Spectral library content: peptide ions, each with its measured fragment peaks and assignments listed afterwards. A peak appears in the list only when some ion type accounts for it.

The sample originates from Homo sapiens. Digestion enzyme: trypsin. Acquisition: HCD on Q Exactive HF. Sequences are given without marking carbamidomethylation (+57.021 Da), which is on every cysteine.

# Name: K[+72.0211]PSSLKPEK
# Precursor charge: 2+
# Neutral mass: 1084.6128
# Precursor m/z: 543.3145
m/z	intensità	assegnazione
939.51	0.150	b(8)
885.51	0.754	y(8)
788.46	0.573	y(7)
585.32	0.113	b(5)
534.31	0.291	precursor-H2O^2+
513.30	0.417	PSSLK internal
443.26	0.542	y(8)^2+
385.21	0.420	b(3)
373.21	1.000	y(3)
367.20	0.197	b(3)-H2O
355.20	0.160	y(3)-H2O
298.18	0.526	b(2)
272.12	0.125	PSS internal
270.18	0.296	a(2)
227.10	0.114	PE internal
226.15	0.109	KP internal
//
P(correct): 90%

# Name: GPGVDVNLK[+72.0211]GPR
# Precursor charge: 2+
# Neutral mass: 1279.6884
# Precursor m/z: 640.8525
m/z	intensità	assegnazione
1126.61	0.229	y(10)
970.53	1.000	y(8)
855.51	0.215	y(7)
756.43	0.351	y(6)
529.31	0.182	y(4)
329.19	0.262	y(3)
212.10	0.298	b(3)
//
P(correct): 90%

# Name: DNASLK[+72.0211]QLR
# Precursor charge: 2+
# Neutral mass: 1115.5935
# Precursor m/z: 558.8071
m/z	intensità	assegnazione
816.49	0.667	y(6)
729.46	0.534	y(5)
616.38	0.843	y(4)
416.26	0.429	y(3)
230.08	1.000	b(2)
213.05	0.360	b(2)-NH3
//
P(correct): 90%